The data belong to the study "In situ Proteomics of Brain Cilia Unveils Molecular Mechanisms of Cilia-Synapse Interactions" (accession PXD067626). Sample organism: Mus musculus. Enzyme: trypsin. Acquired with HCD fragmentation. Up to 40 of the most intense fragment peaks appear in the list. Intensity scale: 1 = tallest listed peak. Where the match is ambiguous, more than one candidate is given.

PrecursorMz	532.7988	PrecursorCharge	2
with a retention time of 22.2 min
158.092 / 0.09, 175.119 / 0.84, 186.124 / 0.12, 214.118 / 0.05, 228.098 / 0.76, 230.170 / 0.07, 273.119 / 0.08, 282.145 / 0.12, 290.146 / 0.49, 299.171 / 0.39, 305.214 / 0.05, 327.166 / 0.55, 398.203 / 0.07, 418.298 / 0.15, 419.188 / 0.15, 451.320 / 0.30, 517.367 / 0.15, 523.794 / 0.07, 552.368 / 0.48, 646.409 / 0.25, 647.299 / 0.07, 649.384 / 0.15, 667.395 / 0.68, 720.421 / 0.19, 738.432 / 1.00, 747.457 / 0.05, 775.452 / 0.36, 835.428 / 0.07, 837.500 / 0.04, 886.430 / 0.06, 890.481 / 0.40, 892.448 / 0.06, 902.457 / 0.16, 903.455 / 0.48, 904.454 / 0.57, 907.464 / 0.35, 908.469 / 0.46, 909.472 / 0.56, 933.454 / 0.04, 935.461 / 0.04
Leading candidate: (ac)-ANVADTK(tmtpro) (confidence 99%)
Chemical formula: C39[13C]7H78N10[15N]2O16
Calculated monoisotopic mass: 1063.5834 Da
Precursor error: -0.4 ppm
Intensity explained: 45%
Cleavages seen: 5 of 6
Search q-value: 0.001
Source protein: DnaJ homolog subfamily A member 2 (Dnaja2, Q9QYJ0)
Species: Mus musculus
Stretches of unproven order: A1-N2
Fragment matches:
mz,ion
738.432,y4
228.098,b2
667.395,y3
327.166,b3
552.368,y2
299.171,a3
451.320,y1
720.421,y4-H2O
649.384,y3-H2O
186.124,internal NV-CO
398.203,b4
523.794,prec-H2O(2+)
214.118,internal NV
305.214,tag ion
837.500,y5